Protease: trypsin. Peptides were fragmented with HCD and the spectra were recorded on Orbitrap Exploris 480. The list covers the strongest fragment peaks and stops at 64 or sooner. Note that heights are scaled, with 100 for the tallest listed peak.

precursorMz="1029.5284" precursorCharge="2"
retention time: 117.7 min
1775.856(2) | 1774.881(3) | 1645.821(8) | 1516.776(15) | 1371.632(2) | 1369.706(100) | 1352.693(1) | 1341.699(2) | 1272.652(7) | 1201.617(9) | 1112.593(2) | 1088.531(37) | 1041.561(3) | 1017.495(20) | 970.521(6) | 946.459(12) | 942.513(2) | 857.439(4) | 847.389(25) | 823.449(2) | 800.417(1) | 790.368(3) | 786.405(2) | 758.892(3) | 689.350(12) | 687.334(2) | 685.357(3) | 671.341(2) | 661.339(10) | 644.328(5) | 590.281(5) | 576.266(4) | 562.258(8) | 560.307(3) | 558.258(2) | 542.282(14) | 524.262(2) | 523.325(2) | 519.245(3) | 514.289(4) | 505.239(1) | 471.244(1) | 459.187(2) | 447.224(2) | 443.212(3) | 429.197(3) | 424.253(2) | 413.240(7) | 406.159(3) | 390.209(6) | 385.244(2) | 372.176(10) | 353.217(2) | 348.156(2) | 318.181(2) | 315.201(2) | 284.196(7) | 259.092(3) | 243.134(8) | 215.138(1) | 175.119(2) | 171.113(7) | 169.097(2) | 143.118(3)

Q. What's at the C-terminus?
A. R (arginine).

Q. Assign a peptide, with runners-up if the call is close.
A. AVLEEFPAIAAVGEVGDSQR
Posterior probability: 99%

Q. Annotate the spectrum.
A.
143.118  a2
169.097  internal PA
171.113  b2
175.119  y1
215.138  internal LE-CO
243.134  internal LE
259.092  internal EE
284.196  b3
353.217  internal PAIA
372.176  internal LEE
385.244  a4
390.209  y3
406.159  internal EEF
413.240  b4
424.253  internal PAIAA
471.244  internal VLEE
505.239  y4
514.289  a5
519.245  internal LEEF
523.325  internal PAIAAV
542.282  b5
562.258  y5
671.341  b6-H2O
685.357  y14(2+)
689.350  b6
758.892  y15(2+)
786.405  b7
790.368  y7
847.389  y8
857.439  b8
946.459  y9
970.521  b9
1017.495  y10
1041.561  b10
1088.531  y11
1112.593  b11
1201.617  y12
1272.652  y13
1369.706  y14
1516.776  y15
1645.821  y16

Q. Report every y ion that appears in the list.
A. y1, y3, y4, y5, y7, y8, y9, y10, y11, y12, y13, y14, y15 and y16.

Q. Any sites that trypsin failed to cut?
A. None were missed.

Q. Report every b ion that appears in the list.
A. b2, b3, b4, b5, b6, b7, b8, b9, b10 and b11.

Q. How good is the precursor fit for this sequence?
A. The m/z should be 1029.5287 in theory, so the error is -0.3 ppm.